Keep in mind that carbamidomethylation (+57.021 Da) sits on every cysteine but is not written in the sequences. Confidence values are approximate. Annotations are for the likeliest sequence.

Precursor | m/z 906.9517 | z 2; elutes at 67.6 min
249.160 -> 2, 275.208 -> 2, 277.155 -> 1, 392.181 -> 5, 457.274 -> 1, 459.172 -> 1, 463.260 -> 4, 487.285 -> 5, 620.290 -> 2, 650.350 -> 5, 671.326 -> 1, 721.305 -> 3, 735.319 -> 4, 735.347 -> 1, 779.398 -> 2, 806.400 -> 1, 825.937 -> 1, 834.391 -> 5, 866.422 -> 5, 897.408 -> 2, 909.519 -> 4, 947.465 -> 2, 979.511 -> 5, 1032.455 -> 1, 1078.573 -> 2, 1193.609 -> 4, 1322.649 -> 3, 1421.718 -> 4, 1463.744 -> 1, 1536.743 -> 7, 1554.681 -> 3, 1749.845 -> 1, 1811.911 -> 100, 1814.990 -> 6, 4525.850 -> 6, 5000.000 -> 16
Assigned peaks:
275.21,y2+ +KK
487.29,y4+ +PD
650.35,y5+ +Y
779.40,y6+ +E
866.42,y7+ +S
979.51,y8+ +L
1078.57,y9+ +V
1193.61,y10+ +D
1322.65,y11+ +E
1421.72,y12+ +V
1536.74,y13+ +D
277.16,b2+ +YL
392.18,b3+ +D
620.29,b5+ +VE
735.32,b6+ +D
834.39,b7+ +V
947.47,b8+ +L
249.16,a2+
459.17,int. DVED
Top candidate: YLDVEDVLSEYPDKK 0.99
Modified residues: none; Theoretical neutral mass: 1811.8829 Da; Explained intensity: 30%; Bonds covered: 11 of 14; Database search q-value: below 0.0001

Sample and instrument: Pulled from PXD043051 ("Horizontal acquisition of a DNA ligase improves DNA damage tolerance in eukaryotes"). Sampled organism(s): Adineta vaga. Conditions of this sample: material: whole animal soluble protein extract. Cleaved with trypsin. Measurements were performed with timsTOF Pro as the instrument.